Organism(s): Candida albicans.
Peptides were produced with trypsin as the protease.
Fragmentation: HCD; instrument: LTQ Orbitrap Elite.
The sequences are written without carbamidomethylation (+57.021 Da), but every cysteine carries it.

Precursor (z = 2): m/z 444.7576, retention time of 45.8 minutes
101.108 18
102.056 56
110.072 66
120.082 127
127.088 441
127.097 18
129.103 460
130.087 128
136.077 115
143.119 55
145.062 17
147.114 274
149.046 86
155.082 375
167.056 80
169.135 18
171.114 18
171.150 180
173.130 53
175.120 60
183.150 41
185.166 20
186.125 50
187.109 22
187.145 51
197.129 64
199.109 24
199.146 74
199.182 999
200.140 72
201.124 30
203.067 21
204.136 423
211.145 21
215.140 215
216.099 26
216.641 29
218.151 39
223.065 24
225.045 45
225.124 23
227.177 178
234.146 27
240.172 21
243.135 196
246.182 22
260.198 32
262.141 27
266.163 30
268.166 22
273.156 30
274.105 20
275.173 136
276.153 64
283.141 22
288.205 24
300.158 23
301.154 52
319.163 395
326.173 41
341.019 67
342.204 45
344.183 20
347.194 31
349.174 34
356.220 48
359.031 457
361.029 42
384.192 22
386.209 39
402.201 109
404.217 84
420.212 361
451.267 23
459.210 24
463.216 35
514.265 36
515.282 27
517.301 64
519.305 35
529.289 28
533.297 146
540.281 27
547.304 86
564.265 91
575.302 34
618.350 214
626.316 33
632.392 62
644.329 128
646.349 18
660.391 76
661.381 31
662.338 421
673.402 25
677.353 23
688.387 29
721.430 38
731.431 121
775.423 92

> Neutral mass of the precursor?
887.501 Da, obtained as 2 × (m/z − 1.00728).

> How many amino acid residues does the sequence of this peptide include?
A total of 8 residues.

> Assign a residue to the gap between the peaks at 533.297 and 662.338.
The separation is 129.041, consistent with glutamate (E) at residue mass 129.043.

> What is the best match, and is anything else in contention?
1. LIEIADSK (firm, 99%)

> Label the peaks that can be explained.
imm K at 101.11 | imm E at 102.06 | y1-H2O at 129.10 | y1-NH3 at 130.09 | y1 at 147.11 | a2 at 199.18 | b2 at 227.18 | y2 at 234.15 | internal ADS at 274.11 | internal IAD at 300.16 | y3 at 349.17 | b3 at 356.22 | y4-H2O at 402.20 | y4 at 420.21 | y5-H2O at 515.28 | y5 at 533.30 | y6-H2O at 644.33 | y6 at 662.34 | y7 at 775.42

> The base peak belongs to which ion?
m/z: 199.182 | Ion: a2 | Description: the first 2 residues (LI), charge 1+, minus CO